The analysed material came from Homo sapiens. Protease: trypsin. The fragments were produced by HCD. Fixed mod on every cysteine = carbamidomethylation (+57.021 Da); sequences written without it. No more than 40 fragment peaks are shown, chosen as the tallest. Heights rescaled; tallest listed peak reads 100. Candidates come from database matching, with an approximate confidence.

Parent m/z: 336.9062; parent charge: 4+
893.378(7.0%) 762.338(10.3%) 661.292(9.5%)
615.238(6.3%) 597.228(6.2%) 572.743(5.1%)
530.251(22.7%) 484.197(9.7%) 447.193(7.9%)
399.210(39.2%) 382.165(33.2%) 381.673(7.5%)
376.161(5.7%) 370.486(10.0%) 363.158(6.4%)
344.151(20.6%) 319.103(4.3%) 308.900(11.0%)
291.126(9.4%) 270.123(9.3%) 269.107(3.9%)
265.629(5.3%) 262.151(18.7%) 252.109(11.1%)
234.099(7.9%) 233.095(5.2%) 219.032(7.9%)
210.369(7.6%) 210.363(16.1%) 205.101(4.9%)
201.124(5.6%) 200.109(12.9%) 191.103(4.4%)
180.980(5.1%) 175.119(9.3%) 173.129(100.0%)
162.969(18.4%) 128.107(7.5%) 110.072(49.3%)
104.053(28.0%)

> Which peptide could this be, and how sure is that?
SLGGHMTMMHSR - high

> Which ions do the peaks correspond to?
a2 at 173.129 | imm(H) at 110.072 | y3 at 399.210 | y10³⁺ at 382.165 | imm(M) at 104.053 | y4 at 530.251 | y8³⁺ at 344.151 | y2 at 262.151 | y3²⁺ at 200.109 | internal GGH at 252.109 | y6 at 762.338 | y5 at 661.292 | y1 at 175.119 | y7²⁺ at 447.193 | y6²⁺ at 381.673 | y7 at 893.378 | y9³⁺ at 363.158 | b2 at 201.124 | y4²⁺ at 265.629 | internal MT at 233.095 | y10²⁺ at 572.743 | internal MT-CO at 205.101 | y3-H2O²⁺ at 191.103 | internal HM at 269.107

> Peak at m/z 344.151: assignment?
That peak, m/z 344.151, is y8³⁺: the last 8 residues (HMTMMHSR), charge 3+.

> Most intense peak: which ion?
The ion at m/z 173.129 is a2, corresponding to the first 2 residues (SL), charge 1+, minus CO.

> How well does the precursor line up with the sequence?
The calculated value is m/z 336.9047, and the resulting error is +4.5 ppm.